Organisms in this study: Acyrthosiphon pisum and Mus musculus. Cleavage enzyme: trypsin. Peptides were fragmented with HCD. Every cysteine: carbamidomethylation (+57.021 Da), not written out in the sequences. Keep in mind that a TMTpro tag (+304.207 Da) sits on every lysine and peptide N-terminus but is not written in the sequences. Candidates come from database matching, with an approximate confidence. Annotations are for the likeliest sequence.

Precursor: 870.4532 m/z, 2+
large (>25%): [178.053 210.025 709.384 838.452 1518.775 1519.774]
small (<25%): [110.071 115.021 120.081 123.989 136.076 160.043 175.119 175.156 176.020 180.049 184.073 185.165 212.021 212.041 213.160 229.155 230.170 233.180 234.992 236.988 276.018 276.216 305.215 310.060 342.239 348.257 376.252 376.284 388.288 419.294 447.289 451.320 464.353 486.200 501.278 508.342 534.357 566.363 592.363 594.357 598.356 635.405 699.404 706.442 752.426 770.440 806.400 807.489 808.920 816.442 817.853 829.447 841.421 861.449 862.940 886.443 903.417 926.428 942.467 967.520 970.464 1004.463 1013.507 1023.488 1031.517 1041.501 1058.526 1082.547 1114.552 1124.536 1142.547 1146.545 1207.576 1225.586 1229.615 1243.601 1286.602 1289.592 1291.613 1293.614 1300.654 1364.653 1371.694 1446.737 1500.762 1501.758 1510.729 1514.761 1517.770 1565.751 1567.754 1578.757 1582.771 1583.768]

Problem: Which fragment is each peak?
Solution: 451.320 y1 | 598.356 y2 | 699.404 y3 | 770.440 y4 | 1031.517 y6 | 1146.545 y7 | 1293.614 y8 | 1364.653 y9 | 376.252 b1 | 447.289 b2 | 594.357 b3 | 709.384 b4 | 970.464 b6 | 1041.501 b7 | 1142.547 b8 | 1289.592 b9 | 534.357 y2-64 | 635.405 y3-64 | 706.442 y4-64 | 752.426 y4-18 | 807.489 y5-64 | 967.520 y6-64 | 1013.507 y6-18 | 1082.547 y7-64 | 1229.615 y8-64 | 1300.654 y9-64 | 1023.488 b7-18 | 1124.536 b8-18 | 1225.586 b9-64 | 348.257 a1 | 419.294 a2 | 566.363 a3 | 942.467 a6 | 1114.552 a8 | 838.452 precursor-64^2+ | 861.449 precursor-18^2+ | 120.081 imm(F) | 305.215 tag ion

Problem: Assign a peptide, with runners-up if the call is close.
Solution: AAFDCTATM(ox)K
Estimated confidence: 99%
Other possibilities: none found

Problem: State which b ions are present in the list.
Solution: b1, b2, b3, b4, b6, b7, b8 and b9.

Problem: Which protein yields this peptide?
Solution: Pyruvate carboxylase, mitochondrial (Pc, Q05920, Mus musculus), residues 846 to 855 (other genes whose proteins hold it: 1).